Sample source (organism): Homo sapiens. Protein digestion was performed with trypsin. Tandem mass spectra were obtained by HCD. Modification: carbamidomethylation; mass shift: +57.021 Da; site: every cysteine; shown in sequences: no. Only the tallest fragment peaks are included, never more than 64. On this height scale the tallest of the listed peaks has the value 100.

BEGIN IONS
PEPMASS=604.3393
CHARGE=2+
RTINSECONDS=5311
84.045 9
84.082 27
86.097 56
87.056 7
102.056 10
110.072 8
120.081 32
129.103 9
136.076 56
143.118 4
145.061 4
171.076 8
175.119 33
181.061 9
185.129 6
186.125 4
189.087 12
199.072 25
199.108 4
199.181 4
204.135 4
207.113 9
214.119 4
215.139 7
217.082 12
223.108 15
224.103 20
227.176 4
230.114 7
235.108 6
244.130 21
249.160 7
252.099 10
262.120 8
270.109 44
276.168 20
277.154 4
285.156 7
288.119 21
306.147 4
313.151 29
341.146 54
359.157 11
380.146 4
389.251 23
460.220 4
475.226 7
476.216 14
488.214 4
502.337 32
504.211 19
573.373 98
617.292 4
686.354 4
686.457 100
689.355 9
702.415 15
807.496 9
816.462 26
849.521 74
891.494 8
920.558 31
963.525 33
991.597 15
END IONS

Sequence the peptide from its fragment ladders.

The neutral mass is 1206.664 Da for the 2+ precursor at m/z 604.3393.

y ladder, starting at 19.018 for water plus a proton, read from the C-terminus:
y1 175.119: +156.101 = R
y2 276.168: +101.049 = T
y3 389.251: +113.083 = L/I
y4 502.337: +113.086 = L/I
y5 573.373: +71.036 = A
y6 686.457: +113.084 = L/I
y7 849.521: +163.064 = Y
y8 920.558: +71.037 = A
y9 991.597: +71.039 = A
Between the last y ion and the whole peptide (MH+): 216.07 = a gap consistent with D + T, or E + S

The b series is read from the N-terminus and starts from a proton (1.007):
b2 217.082: +216.075 = a gap consistent with D + T, or E + S
b3 288.119: +71.037 = A
b4 359.157: +71.038 = A

Result: (216.075 Da)AAYLALLTR, incomplete where a mass is shown. Leu and Ile weigh the same, so both are written L.

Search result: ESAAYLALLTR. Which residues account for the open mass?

216.075 Da is ES, whose residues add up to 216.075.
Its calculated mass is 1206.661 Da, and the precursor gives 1206.664.

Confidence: 99%
Fragment matches: 686.46 (y6) | 573.37 (y5) | 849.52 (y7) | 86.10 (immonium L/I) | 136.08 (immonium Y) | 341.15 (b4-H2O) | 270.11 (b3-H2O) | 175.12 (y1) | 502.34 (y4) | 920.56 (y8) | 199.07 (b2-H2O) | 389.25 (y3) | 288.12 (b3) | 276.17 (y2) | 504.21 (b5-H2O) | 991.60 (y9) | 189.09 (a2) | 217.08 (b2) | 359.16 (b4) | 102.06 (a1) | 207.11 (AY-CO internal) | 84.05 (immonium E-H2O) | 230.11 (SAA internal) | 249.16 (YL-CO internal) | 215.14 (LT internal) | 185.13 (LA internal) | 235.11 (AY internal) | 306.15 (AAY internal) | 199.18 (LL-CO internal) | 227.18 (LL internal) | 617.29 (b6-H2O) | 277.15 (YL internal)